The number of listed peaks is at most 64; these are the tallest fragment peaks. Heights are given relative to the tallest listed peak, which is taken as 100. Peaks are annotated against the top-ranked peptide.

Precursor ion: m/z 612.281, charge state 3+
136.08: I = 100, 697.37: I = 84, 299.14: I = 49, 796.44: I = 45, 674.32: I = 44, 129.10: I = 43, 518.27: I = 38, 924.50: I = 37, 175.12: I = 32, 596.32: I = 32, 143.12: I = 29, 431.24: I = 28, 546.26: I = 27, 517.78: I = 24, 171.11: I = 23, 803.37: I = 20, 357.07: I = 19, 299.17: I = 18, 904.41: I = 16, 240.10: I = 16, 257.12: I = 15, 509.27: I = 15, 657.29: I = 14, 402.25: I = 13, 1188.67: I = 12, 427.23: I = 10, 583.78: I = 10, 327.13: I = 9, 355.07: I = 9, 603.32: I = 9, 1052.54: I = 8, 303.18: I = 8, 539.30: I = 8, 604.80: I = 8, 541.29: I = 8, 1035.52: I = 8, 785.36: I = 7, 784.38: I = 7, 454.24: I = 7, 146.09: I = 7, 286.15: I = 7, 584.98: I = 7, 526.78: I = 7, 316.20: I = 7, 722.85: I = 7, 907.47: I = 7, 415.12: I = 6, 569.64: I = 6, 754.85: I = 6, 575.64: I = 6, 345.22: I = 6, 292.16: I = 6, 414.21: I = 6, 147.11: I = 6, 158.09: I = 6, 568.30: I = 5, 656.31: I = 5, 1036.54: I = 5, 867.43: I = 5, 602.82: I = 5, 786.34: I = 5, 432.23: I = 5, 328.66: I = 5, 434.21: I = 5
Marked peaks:
175.12  y1
303.18  y2
431.24  y3
546.26  y4
674.32  y5
803.37  y6
904.41  y7
754.85  y12(2+)
327.13  b2
568.30  b4
784.38  b6
158.09  y1-NH3
286.15  y2-NH3
414.21  y3-NH3
656.31  y5-H2O
657.29  y5-NH3
328.66  y5-H2O(2+)
785.36  y6-H2O
786.34  y6-NH3
722.85  y12-CH4SO(2+)
867.43  b7-CH4SO
299.14  a2
427.23  a3
136.08  imm. Y
Best candidate: YYKLSEM[+15.9949]TEQDQQR (secure, 99%)
Modified residues: oxidation on M7
Elemental formula: C77H119N21O29S
Calculated monoisotopic mass: 1833.8203 Da
Backbone bonds with an ion: 10 of 13
Order not shown by the fragments: K3-L4, S5-E6
Probably mixed in: GLQQVTGHGGLR [z=2] - b2 171.11, b3 299.17, y3 345.22, y4 402.25, y5 539.30, y6 596.32, y7 697.37, y8 796.44, y9 924.50

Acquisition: Organism(s): Rattus norvegicus. The protein sample was treated with trypsin for digestion. Acquired on Q Exactive HF.